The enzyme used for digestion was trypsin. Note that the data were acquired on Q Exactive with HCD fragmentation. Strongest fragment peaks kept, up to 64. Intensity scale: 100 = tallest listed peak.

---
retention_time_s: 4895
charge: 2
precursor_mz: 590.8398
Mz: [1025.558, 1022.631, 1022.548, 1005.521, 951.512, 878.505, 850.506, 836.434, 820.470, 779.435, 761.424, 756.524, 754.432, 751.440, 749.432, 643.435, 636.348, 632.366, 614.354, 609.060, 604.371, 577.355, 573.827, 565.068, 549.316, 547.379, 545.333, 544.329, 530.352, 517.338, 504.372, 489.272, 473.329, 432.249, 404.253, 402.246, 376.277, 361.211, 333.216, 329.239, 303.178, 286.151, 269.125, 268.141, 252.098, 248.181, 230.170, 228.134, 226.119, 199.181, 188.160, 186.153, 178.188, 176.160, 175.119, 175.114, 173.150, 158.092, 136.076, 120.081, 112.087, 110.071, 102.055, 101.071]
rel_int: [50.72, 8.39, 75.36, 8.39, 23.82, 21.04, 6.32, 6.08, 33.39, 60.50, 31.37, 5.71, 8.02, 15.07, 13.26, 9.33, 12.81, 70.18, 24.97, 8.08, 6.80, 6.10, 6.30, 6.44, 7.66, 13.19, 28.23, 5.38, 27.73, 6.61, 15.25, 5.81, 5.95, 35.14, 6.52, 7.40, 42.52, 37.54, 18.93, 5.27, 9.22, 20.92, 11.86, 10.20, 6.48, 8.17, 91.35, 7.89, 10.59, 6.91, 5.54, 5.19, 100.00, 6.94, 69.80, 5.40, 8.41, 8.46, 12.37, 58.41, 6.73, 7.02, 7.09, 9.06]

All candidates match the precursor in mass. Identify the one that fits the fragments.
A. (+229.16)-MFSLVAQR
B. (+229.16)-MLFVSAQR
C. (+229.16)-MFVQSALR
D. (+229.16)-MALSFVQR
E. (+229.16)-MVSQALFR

Final answer: D, (+229.16)-MALSFVQR. Matched ions (b and y): 5 for A, 5 for B, 3 for C, 13 for D and 3 for E.

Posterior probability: 0.99
Fragment annotation: 101.071 -> Imm-Q, 112.087 -> Imm-R-NH3, 120.081 -> Imm-F, 158.092 -> y1-NH3, 175.119 -> y1, 228.134 -> internal VQ, 230.170 -> cleaved tag, 286.151 -> y2-NH3, 303.178 -> y2, 333.216 -> a1, 361.211 -> b1, 402.246 -> y3, 404.253 -> a2, 432.249 -> b2, 517.338 -> a3, 545.333 -> b3, 549.316 -> y4, 604.371 -> a4, 614.354 -> b4-H2O, 632.366 -> b4, 636.348 -> y5, 749.432 -> y6, 751.440 -> a5, 761.424 -> b5-H2O, 779.435 -> b5, 820.470 -> y7, 850.506 -> a6, 878.505 -> b6